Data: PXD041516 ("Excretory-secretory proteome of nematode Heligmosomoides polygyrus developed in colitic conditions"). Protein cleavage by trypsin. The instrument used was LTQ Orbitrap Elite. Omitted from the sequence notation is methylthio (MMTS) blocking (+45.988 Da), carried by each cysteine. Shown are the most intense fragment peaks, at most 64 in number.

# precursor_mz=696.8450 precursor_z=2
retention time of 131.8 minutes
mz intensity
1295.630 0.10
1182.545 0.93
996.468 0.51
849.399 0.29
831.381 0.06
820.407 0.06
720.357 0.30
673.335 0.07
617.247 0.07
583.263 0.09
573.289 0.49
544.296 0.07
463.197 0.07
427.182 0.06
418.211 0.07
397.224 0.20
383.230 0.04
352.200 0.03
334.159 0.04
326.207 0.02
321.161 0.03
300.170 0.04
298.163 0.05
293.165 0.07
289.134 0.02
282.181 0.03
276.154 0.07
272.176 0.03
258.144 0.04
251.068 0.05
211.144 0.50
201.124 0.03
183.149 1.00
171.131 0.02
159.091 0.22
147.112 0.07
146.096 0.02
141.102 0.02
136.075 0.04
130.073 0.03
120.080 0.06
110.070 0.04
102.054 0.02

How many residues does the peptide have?
11 amino acid residues.

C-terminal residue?
Residue: lysine (K).

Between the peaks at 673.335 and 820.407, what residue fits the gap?
Peak-to-peak difference 147.072; matches phenylalanine (F), residue mass 147.068.

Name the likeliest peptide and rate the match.
PIWFEFPAEEK
Match confidence: 99%

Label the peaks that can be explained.
102.054 -> imm(E), 120.080 -> imm(F), 147.112 -> y1, 159.091 -> imm(W), 183.149 -> a2, 211.144 -> b2, 258.144 -> y2-H2O, 272.176 -> IW-CO internal, 276.154 -> y2, 300.170 -> IW internal, 397.224 -> b3, 427.182 -> PAEE internal, 463.197 -> WFE internal, 544.296 -> b4, 573.289 -> y5, 583.263 -> y9-NH3++, 673.335 -> b5, 720.357 -> y6, 820.407 -> b6, 831.381 -> y7-H2O, 849.399 -> y7, 996.468 -> y8, 1182.545 -> y9, 1295.630 -> y10